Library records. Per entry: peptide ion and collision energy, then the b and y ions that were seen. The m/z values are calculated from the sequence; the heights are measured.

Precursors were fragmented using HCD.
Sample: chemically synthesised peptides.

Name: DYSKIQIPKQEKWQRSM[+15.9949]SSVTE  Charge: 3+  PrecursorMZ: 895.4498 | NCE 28
148.060	30	y1
249.108	100	y2
279.098	20	b2
494.225	20	b4
607.309	30	b5
729.901	20	b12 2+
735.367	30	b6
848.451	40	b7
918.949	90	y15 2+
975.491	30	y16 2+
1039.520	30	y17 2+
1096.062	50	y18 2+
1160.110	10	y19 2+
1218.621	30	b20 2+
1226.547	20	y10

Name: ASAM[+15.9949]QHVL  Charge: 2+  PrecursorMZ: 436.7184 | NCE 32
132.102	32	y1
159.076	100	b2
230.114	9	b3
231.170	23	y2
322.165	31	y5 2+
357.684	31	y6 2+
368.229	64	y3
401.200	21	y7 2+
496.288	36	y4
642.266	29	b6
643.323	87	y5
714.360	72	y6
801.392	41	y7

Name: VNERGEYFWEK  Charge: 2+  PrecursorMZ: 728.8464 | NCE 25
147.113	78	y1
214.119	9	b2
276.155	74	y2
343.161	3	b3
462.235	51	y3
498.233	2	b8 2+
499.262	12	b4
557.769	19	y8 2+
591.272	14	b9 2+
609.303	20	y4
655.794	22	b10 2+
679.312	13	y10 2+
685.326	38	b6
772.366	25	y5
848.390	34	b7
958.430	9	y7
995.458	100	b8
1181.537	78	b9
1310.580	65	b10

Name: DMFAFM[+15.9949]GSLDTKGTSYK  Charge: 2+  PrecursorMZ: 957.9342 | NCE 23
147.113	11	y1
247.075	33	b2
310.176	11	y2
394.143	56	b3
397.208	17	y3
465.180	61	b4
555.277	50	y5
612.249	39	b5
652.314	11	y12 2+
725.848	61	y13 2+
759.284	39	b6
761.366	67	y14 2+
784.420	72	y7
834.901	100	y15 2+
899.447	33	y8
900.421	89	y16 2+
1012.531	17	y9
1099.563	17	y10
1156.584	94	y11
1303.620	61	y12
1450.688	33	y13

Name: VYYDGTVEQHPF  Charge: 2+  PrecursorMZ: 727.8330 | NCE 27
166.086	3	y1
263.139	100	y2
400.198	14	y3
426.202	6	b3
528.257	11	y4
541.229	6	b4
596.767	14	y10 2+
657.299	27	y5
678.299	5	y11 2+
699.298	3	b6
756.367	22	y6
857.415	14	y7
914.437	45	y8
1029.464	67	y9
1192.527	89	y10
1355.590	7	y11

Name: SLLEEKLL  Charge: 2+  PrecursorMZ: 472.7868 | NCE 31
132.102	24	y1
201.123	100	b2
245.186	28	y2
314.207	6	b3
372.729	11	y6 2+
373.281	30	y3
443.250	4	b4
502.324	41	y4
631.366	47	y5
744.450	68	y6
813.472	9	b7

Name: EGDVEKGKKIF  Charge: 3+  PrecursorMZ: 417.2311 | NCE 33
166.086	68	y1
187.071	2	b2
279.170	30	y2
296.694	4	y5 2+
302.098	10	b3
360.742	26	y6 2+
401.167	21	b4
407.265	22	y3
425.263	31	y7 2+
474.797	63	y8 2+
486.261	3	b9 2+
532.311	28	y9 2+
535.360	6	y4
542.803	7	b10 2+
560.822	100	y10 2+
592.382	31	y5
720.477	34	y6
849.519	17	y7
948.588	3	y8

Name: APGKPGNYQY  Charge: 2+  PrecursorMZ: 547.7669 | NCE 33
169.097	35	b2
182.081	65	y1
226.119	10	b3
310.140	16	y2
354.214	24	b4
393.201	10	b8 2+
457.230	7	b9 2+
473.203	4	y3
508.288	2	b6
512.248	100	y9 2+
622.331	24	b7
741.320	65	y6
785.394	46	b8
869.415	6	y7
913.453	21	b9
926.437	65	y8
1023.489	20	y9

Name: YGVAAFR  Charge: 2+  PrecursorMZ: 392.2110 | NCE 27
175.119	10	y1
221.092	40	b2
282.169	3	y5 2+
320.160	8	b3
322.187	5	y2
393.224	25	y3
464.262	91	y4
563.330	39	y5
620.352	100	y6

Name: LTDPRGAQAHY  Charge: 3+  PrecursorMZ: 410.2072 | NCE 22
182.081	2	y1
215.139	4	b2
319.140	2	y2
330.166	5	b3
450.228	100	y8 2+
507.741	13	y9 2+
558.265	31	y10 2+

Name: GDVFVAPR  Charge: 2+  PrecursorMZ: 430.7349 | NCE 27
173.056	6	b2
175.119	6	y1
272.124	27	b3
272.172	8	y2
295.176	4	y5 2+
343.209	46	y3
344.711	2	y6 2+
419.193	5	b4
442.277	84	y4
518.261	1	b5
589.346	100	y5
688.414	8	y6

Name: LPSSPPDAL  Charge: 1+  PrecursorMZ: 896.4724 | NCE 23
211.144	2	b2
385.208	2	b4
415.219	1	y4
482.261	5	b5
512.271	100	y5
599.304	16	y6
686.336	4	y7
694.341	13	b7
765.378	19	b8
783.388	13	y8

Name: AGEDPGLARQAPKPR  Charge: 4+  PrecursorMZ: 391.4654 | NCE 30
129.066	9	b2
175.119	1	y1
249.163	3	y4 2+
258.108	1	b3
272.172	4	y2
365.224	2	y10 3+
397.575	86	y11 3+
426.762	2	y7 2+
435.918	8	y12 3+
462.280	12	y8 2+
497.319	10	y4
497.939	2	y14 3+
518.822	8	y9 2+
547.333	42	y10 2+
568.357	1	y5
595.859	100	y11 2+
653.373	15	y12 2+
696.415	1	y6

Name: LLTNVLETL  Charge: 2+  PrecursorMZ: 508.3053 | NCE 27
132.102	63	y1
227.175	32	b2
233.150	100	y2
362.192	11	y3
475.276	6	y4
541.334	34	b5
654.419	13	b6
783.461	23	b7
884.509	18	b8